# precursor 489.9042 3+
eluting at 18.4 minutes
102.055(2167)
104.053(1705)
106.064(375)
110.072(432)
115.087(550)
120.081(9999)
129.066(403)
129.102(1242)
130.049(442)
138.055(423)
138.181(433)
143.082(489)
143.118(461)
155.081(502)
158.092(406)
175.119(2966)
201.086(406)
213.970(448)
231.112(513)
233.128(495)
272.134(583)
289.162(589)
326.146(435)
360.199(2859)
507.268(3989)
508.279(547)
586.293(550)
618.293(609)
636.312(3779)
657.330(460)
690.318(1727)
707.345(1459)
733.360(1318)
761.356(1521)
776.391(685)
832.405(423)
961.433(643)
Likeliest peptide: FEREQAAEFANR
Confidence: near certain
Molecular formula: C63H94N20O21
Calculated mass: 1466.6902 Da
Error: +0.4 ppm
Residues the ladder does not order: F1-Q5
Assigned peaks:
F immonium	120.081
y4	507.268
y5	636.312
y1	175.119
y3	360.199
E immonium	102.055
b5	690.318
b6	761.356
y6	707.345
a6	733.360
b8	961.433
y5-H2O	618.293
y2	289.162
y2-NH3	272.134
int AA-CO	115.087
int AA	143.082
b7	832.405
int AE	201.086
y1-NH3	158.092

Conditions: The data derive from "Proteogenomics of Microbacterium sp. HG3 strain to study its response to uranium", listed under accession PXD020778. Organism(s): Microbacterium sp. The sample: strain: HG3. The sample was digested using trypsin. Spectrometer: Q Exactive HF.